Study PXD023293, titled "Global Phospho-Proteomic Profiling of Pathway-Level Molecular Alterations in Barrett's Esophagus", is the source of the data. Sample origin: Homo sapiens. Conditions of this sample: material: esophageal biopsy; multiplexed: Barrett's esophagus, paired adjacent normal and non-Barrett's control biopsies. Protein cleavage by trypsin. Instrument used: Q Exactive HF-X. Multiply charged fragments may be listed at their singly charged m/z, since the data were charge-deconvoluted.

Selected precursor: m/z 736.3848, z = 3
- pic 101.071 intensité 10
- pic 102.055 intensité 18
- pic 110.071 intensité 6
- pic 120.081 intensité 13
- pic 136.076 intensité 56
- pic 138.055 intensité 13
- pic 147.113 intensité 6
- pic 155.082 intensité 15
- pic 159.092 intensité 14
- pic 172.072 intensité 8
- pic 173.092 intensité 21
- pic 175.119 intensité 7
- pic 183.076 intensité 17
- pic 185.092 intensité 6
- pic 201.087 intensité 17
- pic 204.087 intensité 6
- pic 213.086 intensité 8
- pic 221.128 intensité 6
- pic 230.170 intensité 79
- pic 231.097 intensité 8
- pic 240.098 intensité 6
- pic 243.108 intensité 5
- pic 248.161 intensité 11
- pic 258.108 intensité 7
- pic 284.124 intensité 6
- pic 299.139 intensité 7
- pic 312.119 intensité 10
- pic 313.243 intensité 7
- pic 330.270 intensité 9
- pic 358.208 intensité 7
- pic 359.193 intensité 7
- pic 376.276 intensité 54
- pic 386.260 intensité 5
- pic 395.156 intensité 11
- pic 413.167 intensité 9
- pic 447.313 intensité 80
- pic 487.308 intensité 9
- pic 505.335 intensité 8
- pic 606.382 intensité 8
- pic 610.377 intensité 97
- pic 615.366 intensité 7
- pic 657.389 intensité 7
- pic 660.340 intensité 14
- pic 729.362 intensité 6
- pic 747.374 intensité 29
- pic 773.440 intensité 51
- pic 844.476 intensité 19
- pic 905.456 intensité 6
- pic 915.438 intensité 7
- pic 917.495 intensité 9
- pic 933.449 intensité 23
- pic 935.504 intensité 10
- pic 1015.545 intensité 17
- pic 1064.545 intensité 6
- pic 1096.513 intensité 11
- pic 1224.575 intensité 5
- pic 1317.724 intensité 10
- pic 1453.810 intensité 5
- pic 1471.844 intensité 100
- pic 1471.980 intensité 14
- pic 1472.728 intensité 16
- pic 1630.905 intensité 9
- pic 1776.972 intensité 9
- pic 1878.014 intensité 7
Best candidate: EAETFK[TMT6plex]EQGNAYYAK[TMT6plex]
Assignment confidence: high, 99%
PTMs: a TMT 6/10/11-plex tag on K6 and a TMT 6/10/11-plex tag on K15 | Monoisotopic mass: 2206.1312 Da | Precursor mass error: +0.6 ppm | Cleavages seen: 11 of 14 | Protein: DnaJ homolog subfamily C member 7 (DNAJC7, Q99615) | Protein's organism: Homo sapiens
What each peak is: 101.071 is imm Q, 102.055 is a1, 120.081 is imm F, 136.076 is imm Y, 172.072 is int(GN), 173.092 is a2, 183.076 is b2-H2O, 201.087 is b2, 213.086 is int(ET-H2O), 230.170 is intact tag, 231.097 is int(ET), 240.098 is int(EQ-H2O), 243.108 is int(GNA), 258.108 is int(EQ), 312.119 is b3-H2O, 376.276 is y1, 413.167 is b4-H2O, 447.313 is y2, 487.308 is int(K[TMT6plex]E), 505.335 is int(FK[TMT6plex]), 606.382 is int(TFK[TMT6plex]), 610.377 is y3, 615.366 is int(K[TMT6plex]EQ), 773.440 is y4, 844.476 is y5, 917.495 is b6-H2O, 935.504 is b6, 1015.545 is y7, 1064.545 is b7, 1776.972 is y11, 1878.014 is y12